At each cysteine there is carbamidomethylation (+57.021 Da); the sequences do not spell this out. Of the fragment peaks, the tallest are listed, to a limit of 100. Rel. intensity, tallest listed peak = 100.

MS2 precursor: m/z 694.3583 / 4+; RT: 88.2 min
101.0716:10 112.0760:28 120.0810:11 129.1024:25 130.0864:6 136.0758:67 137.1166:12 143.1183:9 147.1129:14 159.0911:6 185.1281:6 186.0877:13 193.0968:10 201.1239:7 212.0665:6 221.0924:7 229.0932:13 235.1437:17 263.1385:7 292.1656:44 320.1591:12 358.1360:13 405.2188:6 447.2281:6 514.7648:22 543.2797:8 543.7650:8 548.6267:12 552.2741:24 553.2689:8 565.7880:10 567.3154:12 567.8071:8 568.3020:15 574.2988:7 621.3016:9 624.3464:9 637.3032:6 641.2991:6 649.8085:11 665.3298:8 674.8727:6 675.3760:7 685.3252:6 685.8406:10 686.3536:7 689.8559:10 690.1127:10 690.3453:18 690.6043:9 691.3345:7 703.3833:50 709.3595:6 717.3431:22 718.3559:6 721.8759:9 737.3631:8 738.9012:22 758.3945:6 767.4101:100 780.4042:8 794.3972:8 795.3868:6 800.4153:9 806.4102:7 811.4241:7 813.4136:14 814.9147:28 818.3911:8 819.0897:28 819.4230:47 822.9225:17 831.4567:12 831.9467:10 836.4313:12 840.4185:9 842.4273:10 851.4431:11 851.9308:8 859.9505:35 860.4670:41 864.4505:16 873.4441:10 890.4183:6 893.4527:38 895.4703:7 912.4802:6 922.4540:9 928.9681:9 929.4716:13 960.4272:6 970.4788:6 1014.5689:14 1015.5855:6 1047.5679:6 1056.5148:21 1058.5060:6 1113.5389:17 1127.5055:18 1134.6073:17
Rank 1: [Acetyl]-KYGPKGYGYGQGAGTLSTDKGESLGIK
Confidence: 0.80
Other possibilities: KYGPK[Acetyl]GYGYGQGAGTLSTDKGESLGIK [0.10]; K[Acetyl]YGPKGYGYGQGAGTLSTDKGESLGIK [0.10]
Organism: Homo sapiens | Neutral mass: 2773.404 Da
Fragment ions under the best match: y1 (147.1129), y10 (1047.5679), y11 (1134.6073), y11++ (567.8071), y12++ (624.3464), y13++ (674.8727), y14++ (703.3833), y15++ (738.9012), y16++ (767.4101), y18++ (859.9505), b7 (836.4313), b8 (893.4527), b8++ (447.2281), b9 (1056.5148), b10 (1113.5389), b11++ (621.3016), b12++ (649.8085), b13++ (685.3252), y1-H2O (129.1024), y1-NH3 (130.0864), y17-NH3++ (822.9225), y18-NH3++ (851.4431), b12-NH3++ (641.2991), a1 (143.1183), parent-H2O++++ (689.8559), int. GAG (186.0877), imm. Q (101.0716), imm. Y (136.0758), y13++ isotope (675.3760), parent-H2O++++ isotope (690.1127)

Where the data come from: Sample species: Homo sapiens. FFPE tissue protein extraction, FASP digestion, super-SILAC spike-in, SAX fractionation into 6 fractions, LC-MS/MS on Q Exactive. Conditions of this sample: material: FFPE prostate tissue; extract: whole cell protein extract; method: super-SILAC spike-in, SAX fractionation, Q Exactive. Peptides were produced with trypsin as the protease. Method used for fragmentation: HCD.